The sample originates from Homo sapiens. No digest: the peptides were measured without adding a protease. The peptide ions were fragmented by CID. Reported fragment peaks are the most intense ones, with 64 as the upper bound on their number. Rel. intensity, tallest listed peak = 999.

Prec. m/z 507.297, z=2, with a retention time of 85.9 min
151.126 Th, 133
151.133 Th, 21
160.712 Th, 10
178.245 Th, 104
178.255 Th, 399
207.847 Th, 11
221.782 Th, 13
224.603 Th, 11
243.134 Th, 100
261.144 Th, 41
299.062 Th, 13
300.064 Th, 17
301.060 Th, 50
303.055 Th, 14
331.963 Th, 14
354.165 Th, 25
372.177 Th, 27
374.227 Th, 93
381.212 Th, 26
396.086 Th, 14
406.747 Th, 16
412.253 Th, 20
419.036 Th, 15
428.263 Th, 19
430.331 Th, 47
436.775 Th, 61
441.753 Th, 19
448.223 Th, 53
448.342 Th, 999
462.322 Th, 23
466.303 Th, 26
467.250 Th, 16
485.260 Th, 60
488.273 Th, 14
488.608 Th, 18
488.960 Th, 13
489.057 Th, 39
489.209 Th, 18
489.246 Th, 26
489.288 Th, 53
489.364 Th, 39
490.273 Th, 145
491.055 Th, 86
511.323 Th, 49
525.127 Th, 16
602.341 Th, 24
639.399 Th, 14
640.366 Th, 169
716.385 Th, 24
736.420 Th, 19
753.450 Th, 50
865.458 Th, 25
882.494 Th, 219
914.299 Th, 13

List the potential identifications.
ALLNVELEL
How sure: secure

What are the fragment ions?
y2 261.144
y3 374.227
y5 602.341
y6 716.385
b4 412.253
b5 511.323
b6 640.366
b7 753.450
b8 882.494
y2-H2O 243.134
y4-H2O 485.260
b7-NH3 736.420
b8-NH3 865.458
ELE-H2O internal 354.165
ELE internal 372.177

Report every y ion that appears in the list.
y2, y3, y5 and y6.

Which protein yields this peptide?
T-complex protein 1 subunit eta (CCT7, Q99832), residues 238 to 246.